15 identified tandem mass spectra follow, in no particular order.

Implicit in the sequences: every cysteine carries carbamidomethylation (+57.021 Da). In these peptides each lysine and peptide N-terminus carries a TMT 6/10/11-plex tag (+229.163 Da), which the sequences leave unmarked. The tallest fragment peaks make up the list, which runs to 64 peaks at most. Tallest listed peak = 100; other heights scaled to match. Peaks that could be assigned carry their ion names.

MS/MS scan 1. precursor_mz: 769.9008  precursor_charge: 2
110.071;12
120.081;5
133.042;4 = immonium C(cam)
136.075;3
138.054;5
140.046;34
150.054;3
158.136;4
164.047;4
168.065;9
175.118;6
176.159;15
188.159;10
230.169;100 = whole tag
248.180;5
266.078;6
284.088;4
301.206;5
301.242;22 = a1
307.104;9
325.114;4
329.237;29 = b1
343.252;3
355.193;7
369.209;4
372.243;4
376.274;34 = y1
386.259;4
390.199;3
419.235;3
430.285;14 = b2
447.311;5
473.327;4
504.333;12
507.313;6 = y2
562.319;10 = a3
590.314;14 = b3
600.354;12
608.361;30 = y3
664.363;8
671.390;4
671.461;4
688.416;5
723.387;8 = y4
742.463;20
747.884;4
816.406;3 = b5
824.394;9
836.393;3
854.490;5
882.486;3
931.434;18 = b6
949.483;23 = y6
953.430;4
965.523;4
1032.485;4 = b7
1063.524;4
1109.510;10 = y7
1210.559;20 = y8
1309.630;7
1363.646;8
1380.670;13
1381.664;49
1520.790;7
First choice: VTCPEDTMK - 0.99
Calculated mass: 1537.7886 Da
Mass error: -1.0 ppm
Organism: Nematostella vectensis
Stretches of unproven order: P4-E5

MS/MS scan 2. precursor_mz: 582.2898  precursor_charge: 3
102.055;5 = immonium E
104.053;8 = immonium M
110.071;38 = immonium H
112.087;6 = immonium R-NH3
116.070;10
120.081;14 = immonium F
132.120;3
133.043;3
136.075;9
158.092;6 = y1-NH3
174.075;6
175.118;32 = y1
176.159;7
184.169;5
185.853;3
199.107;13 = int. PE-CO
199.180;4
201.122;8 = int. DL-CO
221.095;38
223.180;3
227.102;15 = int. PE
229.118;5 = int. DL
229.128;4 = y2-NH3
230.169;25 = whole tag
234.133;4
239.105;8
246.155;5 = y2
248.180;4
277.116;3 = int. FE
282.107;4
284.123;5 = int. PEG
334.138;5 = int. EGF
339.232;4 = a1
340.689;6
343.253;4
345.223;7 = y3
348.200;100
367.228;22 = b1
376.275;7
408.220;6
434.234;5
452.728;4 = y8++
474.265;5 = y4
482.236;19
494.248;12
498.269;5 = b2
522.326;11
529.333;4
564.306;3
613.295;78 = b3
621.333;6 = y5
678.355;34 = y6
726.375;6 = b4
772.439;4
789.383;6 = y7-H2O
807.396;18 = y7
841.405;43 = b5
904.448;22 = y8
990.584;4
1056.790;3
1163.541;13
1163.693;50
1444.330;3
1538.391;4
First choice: HMDLDPEGFEVAR - 0.99
Calculated mass: 1743.8453 Da
Mass error: +1.3 ppm
Organism: Nematostella vectensis
Stretches of unproven order: none

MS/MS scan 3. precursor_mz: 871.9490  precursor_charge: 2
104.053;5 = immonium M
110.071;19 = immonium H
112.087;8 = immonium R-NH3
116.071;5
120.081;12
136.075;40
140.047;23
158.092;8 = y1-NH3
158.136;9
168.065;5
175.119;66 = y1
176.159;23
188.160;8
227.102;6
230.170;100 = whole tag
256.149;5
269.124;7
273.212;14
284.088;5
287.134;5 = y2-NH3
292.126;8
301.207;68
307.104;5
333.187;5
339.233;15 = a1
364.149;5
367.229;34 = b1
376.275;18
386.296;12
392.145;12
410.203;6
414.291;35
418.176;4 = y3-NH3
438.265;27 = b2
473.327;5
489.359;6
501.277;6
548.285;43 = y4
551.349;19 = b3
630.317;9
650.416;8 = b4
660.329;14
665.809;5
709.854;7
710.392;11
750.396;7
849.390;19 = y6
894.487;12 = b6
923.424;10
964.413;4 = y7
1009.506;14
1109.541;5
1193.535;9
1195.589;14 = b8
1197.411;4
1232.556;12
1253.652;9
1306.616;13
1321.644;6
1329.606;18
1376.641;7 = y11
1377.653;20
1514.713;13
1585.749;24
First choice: HAIVEDWDLMER - 0.90
Calculated mass: 1741.8660 Da
Mass error: +10.0 ppm
Stretches of unproven order: W7-D8, L9-E11

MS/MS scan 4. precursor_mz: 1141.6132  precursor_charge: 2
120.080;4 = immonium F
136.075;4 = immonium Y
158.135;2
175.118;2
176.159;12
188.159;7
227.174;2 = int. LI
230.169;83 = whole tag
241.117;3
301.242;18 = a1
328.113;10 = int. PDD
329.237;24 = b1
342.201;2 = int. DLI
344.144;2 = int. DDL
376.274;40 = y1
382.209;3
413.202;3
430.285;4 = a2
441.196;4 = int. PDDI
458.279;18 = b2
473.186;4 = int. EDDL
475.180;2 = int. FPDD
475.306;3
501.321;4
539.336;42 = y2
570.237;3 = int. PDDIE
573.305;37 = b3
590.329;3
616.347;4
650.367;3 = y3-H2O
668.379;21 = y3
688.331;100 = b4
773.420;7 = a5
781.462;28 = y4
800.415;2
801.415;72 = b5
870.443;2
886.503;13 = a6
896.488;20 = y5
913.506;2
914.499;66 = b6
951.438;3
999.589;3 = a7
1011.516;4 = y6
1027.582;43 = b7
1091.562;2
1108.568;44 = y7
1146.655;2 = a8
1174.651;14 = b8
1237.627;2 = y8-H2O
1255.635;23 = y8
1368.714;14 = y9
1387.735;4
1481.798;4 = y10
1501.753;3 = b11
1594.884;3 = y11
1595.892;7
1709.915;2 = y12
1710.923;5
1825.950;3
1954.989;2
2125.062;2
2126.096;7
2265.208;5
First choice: VEDDLIIFPDDIEYK - 0.99
Calculated mass: 2281.2135 Da
Mass error: -0.7 ppm
Organism: Nematostella vectensis
Stretches of unproven order: none

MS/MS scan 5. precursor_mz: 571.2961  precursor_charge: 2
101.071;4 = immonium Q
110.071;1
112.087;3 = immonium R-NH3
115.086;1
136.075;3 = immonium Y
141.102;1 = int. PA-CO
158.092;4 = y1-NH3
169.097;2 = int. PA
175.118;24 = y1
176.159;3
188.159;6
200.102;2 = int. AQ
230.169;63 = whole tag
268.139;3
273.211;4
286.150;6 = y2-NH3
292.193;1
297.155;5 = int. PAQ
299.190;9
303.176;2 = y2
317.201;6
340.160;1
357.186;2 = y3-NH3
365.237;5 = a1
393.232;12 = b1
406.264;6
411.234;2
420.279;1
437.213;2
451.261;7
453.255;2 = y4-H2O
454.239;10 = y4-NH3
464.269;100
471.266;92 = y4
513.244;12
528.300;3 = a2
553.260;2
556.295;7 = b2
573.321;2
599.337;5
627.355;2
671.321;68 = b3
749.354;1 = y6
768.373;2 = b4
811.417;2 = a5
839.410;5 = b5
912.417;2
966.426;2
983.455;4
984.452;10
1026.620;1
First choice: YYDPAQR - 0.99
Calculated mass: 1140.5767 Da
Mass error: +0.9 ppm
Organism: Nematostella vectensis
Stretches of unproven order: none

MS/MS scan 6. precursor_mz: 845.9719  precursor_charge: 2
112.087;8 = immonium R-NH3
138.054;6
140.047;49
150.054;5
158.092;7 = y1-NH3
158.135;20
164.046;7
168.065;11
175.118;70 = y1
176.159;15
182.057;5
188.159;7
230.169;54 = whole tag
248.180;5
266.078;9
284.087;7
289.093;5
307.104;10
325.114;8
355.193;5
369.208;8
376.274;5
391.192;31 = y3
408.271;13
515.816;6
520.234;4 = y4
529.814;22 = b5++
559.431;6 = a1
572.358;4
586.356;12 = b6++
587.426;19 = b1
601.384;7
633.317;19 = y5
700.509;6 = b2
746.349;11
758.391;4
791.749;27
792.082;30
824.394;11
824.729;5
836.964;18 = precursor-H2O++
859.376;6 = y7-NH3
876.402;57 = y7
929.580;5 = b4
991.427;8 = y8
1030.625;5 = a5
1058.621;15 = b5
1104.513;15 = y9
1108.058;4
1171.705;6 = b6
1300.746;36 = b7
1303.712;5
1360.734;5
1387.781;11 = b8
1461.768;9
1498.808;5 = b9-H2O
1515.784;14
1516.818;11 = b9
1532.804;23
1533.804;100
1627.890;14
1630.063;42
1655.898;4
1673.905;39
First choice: KLDNEIESER - 0.99
Calculated mass: 1689.9303 Da
Mass error: -0.6 ppm
Organism: Nematostella vectensis
Stretches of unproven order: none

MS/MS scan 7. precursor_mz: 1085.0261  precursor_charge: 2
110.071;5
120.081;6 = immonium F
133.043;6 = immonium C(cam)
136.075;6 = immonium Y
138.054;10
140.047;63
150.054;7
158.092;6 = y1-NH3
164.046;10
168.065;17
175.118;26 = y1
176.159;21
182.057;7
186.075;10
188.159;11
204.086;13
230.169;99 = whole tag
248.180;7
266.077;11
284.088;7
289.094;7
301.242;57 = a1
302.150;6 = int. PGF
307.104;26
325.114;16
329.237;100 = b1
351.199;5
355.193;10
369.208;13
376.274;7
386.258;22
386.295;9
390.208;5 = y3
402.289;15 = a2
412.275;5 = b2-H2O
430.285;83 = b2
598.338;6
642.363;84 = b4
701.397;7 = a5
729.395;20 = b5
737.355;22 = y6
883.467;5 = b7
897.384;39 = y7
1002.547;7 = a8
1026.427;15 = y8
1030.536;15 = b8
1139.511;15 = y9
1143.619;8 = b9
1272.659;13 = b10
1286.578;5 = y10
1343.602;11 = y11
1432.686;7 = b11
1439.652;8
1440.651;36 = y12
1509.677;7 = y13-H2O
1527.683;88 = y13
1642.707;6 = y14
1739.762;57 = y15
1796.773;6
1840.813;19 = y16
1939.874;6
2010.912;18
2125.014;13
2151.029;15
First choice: VTPDSPGFIECPSYSQR - 0.99
Calculated mass: 2168.0411 Da
Mass error: -1.6 ppm
Organism: Nematostella vectensis
Stretches of unproven order: P12-Y14, S15-Q16

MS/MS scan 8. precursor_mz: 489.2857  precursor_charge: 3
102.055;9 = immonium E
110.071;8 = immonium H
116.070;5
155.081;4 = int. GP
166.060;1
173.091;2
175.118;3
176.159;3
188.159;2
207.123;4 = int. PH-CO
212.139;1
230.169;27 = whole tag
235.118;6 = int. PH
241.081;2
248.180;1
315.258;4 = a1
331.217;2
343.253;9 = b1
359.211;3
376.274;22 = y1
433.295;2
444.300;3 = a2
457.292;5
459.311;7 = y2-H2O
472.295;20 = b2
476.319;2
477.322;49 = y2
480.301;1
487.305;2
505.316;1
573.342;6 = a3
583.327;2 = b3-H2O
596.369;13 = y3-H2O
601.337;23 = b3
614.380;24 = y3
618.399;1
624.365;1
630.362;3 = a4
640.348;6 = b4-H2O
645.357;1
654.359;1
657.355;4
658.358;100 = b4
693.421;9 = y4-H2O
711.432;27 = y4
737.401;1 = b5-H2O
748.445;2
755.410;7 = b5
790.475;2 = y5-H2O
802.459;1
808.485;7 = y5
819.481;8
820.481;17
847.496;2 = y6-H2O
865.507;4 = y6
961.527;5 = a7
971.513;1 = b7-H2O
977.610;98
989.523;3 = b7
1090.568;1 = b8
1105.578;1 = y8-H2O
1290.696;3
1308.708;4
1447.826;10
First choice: LEEGPPHTK - 0.99
Calculated mass: 1464.8342 Da
Mass error: +0.7 ppm
Organism: Nematostella vectensis
Stretches of unproven order: none

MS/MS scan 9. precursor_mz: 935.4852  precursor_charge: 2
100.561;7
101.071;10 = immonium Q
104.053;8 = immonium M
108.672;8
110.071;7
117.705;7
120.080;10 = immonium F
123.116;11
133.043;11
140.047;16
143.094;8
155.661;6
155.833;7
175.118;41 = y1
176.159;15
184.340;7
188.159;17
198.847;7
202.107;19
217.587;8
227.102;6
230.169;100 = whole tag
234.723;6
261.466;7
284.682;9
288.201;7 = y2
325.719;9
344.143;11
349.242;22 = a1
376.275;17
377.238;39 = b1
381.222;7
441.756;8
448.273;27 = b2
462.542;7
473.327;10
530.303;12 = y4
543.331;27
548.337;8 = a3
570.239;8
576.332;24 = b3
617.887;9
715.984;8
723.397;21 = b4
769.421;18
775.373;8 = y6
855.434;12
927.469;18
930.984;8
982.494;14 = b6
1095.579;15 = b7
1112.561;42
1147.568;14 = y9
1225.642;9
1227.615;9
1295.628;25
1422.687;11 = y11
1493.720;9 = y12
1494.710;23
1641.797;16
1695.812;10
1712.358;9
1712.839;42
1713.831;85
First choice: FAQFMQLMNNQLR - 0.99
Calculated mass: 1868.9592 Da
Mass error: -1.8 ppm
Organism: Nematostella vectensis
Stretches of unproven order: M5-Q6, M8-N9, N10-Q11

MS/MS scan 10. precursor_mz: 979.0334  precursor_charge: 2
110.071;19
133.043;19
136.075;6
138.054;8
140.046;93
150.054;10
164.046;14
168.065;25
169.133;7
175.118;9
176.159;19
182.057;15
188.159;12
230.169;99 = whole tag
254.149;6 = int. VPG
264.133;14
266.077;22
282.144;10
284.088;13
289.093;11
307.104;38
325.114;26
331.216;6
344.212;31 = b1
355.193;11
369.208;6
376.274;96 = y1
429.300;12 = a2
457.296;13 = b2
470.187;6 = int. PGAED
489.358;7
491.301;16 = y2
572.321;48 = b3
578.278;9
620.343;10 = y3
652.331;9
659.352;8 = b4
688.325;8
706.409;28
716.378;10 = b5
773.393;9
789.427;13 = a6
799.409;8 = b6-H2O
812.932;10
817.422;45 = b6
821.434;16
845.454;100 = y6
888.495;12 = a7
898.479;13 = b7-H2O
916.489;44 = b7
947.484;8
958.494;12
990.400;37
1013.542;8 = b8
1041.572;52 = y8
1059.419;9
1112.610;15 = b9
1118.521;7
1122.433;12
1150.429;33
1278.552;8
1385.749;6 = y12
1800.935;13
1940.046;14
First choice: NLDSGTVPVPGAEDK - 0.99
Calculated mass: 1956.0570 Da
Mass error: -2.4 ppm
Organism: Nematostella vectensis
Stretches of unproven order: P10-A12

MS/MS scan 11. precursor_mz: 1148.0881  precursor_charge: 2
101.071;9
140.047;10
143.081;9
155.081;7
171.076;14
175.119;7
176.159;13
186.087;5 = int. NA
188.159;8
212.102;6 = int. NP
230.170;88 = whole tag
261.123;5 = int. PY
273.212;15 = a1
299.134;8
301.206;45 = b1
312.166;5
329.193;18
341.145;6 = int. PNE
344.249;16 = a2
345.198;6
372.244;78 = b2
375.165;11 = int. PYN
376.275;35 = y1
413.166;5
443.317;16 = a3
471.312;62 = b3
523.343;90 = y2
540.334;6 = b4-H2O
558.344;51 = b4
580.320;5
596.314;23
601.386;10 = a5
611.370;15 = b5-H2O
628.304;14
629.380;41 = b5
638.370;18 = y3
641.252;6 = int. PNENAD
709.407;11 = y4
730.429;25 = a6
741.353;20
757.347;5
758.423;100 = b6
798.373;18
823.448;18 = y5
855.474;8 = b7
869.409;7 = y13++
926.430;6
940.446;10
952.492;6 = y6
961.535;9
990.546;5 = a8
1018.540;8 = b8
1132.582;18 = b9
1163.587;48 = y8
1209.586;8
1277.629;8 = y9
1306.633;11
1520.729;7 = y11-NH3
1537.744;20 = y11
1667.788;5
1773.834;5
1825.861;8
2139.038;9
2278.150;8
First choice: AAVSAEPYNPNENADFK - 0.99
Calculated mass: 2294.1585 Da
Mass error: +1.4 ppm
Organism: Nematostella vectensis
Stretches of unproven order: P10-N11

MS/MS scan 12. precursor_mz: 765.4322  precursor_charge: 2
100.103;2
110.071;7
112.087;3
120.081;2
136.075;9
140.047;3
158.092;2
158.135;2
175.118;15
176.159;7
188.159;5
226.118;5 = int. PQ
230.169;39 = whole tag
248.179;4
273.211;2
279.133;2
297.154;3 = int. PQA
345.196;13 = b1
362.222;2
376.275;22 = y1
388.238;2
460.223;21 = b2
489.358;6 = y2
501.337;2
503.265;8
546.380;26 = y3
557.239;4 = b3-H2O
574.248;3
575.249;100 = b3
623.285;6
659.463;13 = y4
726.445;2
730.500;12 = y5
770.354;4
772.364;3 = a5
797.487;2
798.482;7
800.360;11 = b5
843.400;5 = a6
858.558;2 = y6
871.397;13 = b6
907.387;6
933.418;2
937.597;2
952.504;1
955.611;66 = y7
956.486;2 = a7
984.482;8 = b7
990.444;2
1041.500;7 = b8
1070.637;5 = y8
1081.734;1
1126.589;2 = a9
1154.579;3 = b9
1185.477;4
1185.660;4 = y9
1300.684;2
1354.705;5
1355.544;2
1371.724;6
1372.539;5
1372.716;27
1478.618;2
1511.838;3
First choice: DDDPQALGLK - 0.99
Calculated mass: 1528.8503 Da
Mass error: -0.3 ppm
Organism: Nematostella vectensis
Stretches of unproven order: none

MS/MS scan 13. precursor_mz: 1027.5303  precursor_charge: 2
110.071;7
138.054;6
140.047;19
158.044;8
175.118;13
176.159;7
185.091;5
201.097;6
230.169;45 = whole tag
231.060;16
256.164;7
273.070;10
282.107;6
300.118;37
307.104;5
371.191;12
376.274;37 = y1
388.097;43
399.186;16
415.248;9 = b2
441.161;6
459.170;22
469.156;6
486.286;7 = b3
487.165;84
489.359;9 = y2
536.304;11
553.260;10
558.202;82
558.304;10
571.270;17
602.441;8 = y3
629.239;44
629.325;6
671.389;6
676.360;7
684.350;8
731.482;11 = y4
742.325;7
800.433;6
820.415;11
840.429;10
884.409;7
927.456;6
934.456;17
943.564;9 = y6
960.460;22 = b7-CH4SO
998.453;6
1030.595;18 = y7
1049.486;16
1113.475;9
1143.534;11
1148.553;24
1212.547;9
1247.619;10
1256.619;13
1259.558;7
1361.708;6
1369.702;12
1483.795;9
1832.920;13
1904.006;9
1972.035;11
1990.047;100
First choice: GQAM[+15.9949]EFDSPDELLK - 0.90
Calculated mass: 2053.0444 Da
Mass error: +0.8 ppm
Organism: Nematostella vectensis
Stretches of unproven order: G1-Q2, M4-D7, P9-D10

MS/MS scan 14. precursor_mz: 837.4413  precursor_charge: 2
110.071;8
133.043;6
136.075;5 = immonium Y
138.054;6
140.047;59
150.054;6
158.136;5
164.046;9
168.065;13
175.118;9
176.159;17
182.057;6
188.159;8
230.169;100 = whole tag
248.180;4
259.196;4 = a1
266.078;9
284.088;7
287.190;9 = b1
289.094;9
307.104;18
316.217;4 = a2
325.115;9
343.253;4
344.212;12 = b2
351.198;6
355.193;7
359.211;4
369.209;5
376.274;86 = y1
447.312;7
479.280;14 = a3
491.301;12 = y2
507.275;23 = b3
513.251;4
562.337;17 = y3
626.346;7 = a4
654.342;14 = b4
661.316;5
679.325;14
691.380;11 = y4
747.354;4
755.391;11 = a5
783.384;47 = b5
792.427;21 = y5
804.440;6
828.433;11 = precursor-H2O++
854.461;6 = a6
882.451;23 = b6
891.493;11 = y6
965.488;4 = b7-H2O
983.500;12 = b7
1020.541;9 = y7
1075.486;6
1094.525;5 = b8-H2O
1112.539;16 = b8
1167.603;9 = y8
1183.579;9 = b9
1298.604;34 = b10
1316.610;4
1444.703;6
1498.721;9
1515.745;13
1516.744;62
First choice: GGYFEVTEADK - 0.99
Calculated mass: 1672.8714 Da
Mass error: -2.0 ppm
Organism: Nematostella vectensis
Stretches of unproven order: none

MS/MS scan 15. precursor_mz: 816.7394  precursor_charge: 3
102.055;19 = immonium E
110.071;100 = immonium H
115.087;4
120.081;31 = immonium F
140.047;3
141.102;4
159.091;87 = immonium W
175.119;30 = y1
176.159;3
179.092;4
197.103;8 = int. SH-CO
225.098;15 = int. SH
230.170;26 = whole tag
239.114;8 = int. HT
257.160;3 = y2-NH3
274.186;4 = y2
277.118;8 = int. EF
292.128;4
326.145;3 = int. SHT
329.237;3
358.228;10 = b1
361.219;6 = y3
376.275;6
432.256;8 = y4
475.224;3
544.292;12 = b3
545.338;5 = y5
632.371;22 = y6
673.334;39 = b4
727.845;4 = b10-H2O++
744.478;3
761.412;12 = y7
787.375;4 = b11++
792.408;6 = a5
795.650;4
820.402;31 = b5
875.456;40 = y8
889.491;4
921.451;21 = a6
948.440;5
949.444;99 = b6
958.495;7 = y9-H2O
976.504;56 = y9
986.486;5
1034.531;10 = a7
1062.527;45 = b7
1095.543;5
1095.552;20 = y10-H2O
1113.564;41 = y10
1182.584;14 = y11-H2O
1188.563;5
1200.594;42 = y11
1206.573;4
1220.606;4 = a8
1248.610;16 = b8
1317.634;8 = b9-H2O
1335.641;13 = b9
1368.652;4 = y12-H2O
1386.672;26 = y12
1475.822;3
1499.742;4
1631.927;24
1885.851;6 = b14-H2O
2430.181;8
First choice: QGEEFEIWSHTNESIASVR - 0.99
Calculated mass: 2447.1920 Da
Mass error: +1.8 ppm
Organism: Nematostella vectensis
Stretches of unproven order: G2-E3

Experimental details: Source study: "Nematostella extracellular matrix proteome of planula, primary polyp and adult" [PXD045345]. Sample species: Nematostella vectensis. The digesting enzyme was trypsin. Tandem mass spectra were obtained on Q Exactive.